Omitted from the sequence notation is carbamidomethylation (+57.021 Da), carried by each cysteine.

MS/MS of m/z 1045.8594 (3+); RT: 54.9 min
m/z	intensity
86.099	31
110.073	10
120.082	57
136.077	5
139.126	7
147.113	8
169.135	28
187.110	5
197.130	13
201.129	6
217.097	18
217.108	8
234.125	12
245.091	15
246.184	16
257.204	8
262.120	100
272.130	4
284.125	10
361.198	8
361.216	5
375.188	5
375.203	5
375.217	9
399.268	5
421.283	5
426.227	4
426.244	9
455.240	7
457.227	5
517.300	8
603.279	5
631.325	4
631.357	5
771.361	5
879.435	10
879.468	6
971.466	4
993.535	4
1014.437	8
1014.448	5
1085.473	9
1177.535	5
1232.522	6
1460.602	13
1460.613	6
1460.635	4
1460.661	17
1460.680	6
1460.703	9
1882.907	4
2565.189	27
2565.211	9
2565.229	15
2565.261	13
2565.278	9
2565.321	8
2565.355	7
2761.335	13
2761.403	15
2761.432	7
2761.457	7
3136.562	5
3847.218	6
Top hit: FNLPVPADCLDRADAFLDLLTFNGVDVK
Confidence: fairly high, 90%
Other candidates: none close
Error: -5.8 ppm
Intensity explained: 47%
Cleavages seen: 7 of 27
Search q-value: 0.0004
Neutral mass: 3134.556 Da
Order not fixed by the main ion series: F1-N2, P4-V5, P6-L20, T21-N23, G24-D26
Peak assignments: y1 (147.113), y2 (246.184), y5 (517.300), y8 (879.468), y23 (2565.261), y25 (2761.403), b2 (262.120), b3 (375.203), b2-NH3 (245.091), a2 (234.125), int(PV-CO) (169.135), int(PV) (197.130), int(PAD) (284.125), immonium L/I (86.099), immonium F (120.082)

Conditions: Species: Streptomyces globisporus. Experimental condition: material: mycelium; setting: rhizosphere isolate of wild medicinal plants; medium: ISP-4 broth; time: 3 days growth; extract: intracellular proteins, tryptic digest. Cleaved with trypsin. Acquisition instrument: TripleTOF 5600.